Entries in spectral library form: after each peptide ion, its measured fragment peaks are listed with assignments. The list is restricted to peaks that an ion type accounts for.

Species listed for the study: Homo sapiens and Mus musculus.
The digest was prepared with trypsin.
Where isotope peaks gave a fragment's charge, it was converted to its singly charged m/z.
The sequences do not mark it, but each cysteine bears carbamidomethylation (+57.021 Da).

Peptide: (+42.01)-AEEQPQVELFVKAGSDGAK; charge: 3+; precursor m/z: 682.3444
101.0707 <8> "imm(Q)" | 102.0547 <14> "imm(E)" | 114.0546 <9> "b(1)+" | 120.0804 <13> "imm(F)" | 129.1016 <15> "y(1)-H2O+" | 147.1119 <4> "y(1)+" |
201.1220 <4> "y(2)-NH3+" | 226.1174 <7> "internal-QP" | 240.0954 <4> "internal-EQ-H2O" | 241.0797 <6> "internal-EE-H2O" | 243.0959 <12> "b(2)+" | 258.1067 <6> "internal-EQ" |
259.0906 <9> "internal-EE" | 275.1685 <4> "y(3)+" | 372.1377 <7> "b(3)+" | 587.2861 <5> "y(7)-H2O+" | 660.8594 <3> "y(13)++" | 714.3774 <4> "internal-PQVELF" |
733.3793 <4> "y(8)+" | 815.4173 <12> "y(9)-NH3+" | 832.4434 <4> "y(9)+" | 979.5096 <3> "y(10)+" | 1221.6429 <6> "y(12)+" | 1431.7334 <5> "y(14)-NH3+" |
1545.8162 <100> "y(15)+" | 1655.8606 <4> "y(16)-H2O+" | 1656.8541 <22> "y(16)-NH3+"
Match probability: 99%